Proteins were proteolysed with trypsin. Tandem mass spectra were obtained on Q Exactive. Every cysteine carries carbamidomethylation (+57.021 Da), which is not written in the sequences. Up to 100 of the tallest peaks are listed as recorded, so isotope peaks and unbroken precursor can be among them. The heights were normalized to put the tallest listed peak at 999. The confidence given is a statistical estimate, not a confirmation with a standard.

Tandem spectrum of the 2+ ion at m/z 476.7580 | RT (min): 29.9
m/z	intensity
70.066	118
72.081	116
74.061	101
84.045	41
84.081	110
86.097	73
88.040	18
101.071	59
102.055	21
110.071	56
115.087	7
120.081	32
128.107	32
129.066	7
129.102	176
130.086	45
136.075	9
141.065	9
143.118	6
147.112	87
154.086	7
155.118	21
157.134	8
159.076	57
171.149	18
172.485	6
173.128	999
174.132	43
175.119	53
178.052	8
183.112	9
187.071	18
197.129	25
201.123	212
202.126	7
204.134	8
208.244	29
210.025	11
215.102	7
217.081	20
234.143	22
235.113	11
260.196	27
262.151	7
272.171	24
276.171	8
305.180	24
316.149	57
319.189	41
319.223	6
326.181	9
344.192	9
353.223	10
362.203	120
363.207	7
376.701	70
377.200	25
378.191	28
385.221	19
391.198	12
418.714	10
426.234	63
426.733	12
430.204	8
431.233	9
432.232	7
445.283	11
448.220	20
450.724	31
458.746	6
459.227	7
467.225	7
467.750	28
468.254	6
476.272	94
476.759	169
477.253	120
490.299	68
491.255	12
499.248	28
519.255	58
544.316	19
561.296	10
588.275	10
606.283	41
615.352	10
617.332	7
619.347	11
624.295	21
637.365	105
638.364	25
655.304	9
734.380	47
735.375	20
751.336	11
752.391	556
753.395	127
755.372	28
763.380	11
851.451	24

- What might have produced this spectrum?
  {"TVDFKGASK": "99%"}

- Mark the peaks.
  immonium V (72.08), a(1) (74.06), immonium K-NH3 (84.08), immonium D (88.04), internal-GA-CO (101.07), immonium F (120.08), internal-GA (129.07), y(1)-H2O (129.10), y(1)-NH3 (130.09), internal-AS-H2O (141.07), y(1) (147.11), internal-AS (159.08), a(2) (173.13), a(2) isotope (174.13), b(2)-H2O (183.11), b(2) (201.12), b(2) isotope (202.13), internal-VD (215.10), y(2) (234.14), internal-FK (276.17), y(3) (305.18), b(3) (316.15), y(6) 2+ (319.19), y(4)-H2O (344.19), y(4) (362.20), y(4) isotope (363.21), y(7) 2+ (376.70), y(7) 2+ isotope (377.20), internal-DFK (391.20), y(8) 2+ (426.23), y(8) 2+ isotope (426.73), internal-DFKG (448.22), parent-H2O 2+ (467.75), parent-H2O 2+ isotope (468.25), parent 2+ (476.76), y(5) (490.30), y(6) (637.37), y(6) isotope (638.36), y(7)-H2O (734.38), y(7) (752.39), y(7) isotope (753.40)